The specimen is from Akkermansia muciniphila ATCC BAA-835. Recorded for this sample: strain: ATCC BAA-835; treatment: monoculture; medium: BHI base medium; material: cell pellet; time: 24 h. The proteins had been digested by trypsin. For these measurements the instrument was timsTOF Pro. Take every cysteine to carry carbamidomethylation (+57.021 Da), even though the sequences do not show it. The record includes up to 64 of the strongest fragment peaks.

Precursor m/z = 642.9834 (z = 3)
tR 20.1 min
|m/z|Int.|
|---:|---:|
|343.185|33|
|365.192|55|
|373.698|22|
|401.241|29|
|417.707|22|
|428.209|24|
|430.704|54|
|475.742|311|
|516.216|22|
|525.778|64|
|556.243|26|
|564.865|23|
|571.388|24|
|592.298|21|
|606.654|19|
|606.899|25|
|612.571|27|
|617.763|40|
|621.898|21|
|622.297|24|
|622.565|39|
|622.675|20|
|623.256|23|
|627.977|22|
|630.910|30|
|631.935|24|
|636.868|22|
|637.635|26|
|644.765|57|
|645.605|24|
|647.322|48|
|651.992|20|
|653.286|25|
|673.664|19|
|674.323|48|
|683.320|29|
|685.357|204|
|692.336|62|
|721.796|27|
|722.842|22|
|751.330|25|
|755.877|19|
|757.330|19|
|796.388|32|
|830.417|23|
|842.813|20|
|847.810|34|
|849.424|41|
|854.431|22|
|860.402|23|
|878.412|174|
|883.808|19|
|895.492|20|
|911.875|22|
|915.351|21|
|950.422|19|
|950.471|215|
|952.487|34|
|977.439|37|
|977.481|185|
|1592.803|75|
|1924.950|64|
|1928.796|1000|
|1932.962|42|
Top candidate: NHLPETWVPGIQFCTK
Confidence: 0.90
Molecular formula: C88H131N23O24S
Monoisotopic mass: 1925.9458 Da
Precursor mass error: -9.0 ppm
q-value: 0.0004
From protein: Uncharacterized protein (Amuc_0702, B2UQ04)
Taxon: Akkermansia muciniphila
Neutral mass: 1925.928 Da
Matched peaks: 365.19 [b3] | 430.70 [b7-18^2] | 475.74 [y8^2] | 674.32 [b6-18] | 683.32 [y5] | 692.34 [b6] | 796.39 [y6] | 860.40 [b7-18] | 878.41 [b7] | 950.47 [y8] | 977.48 [b8]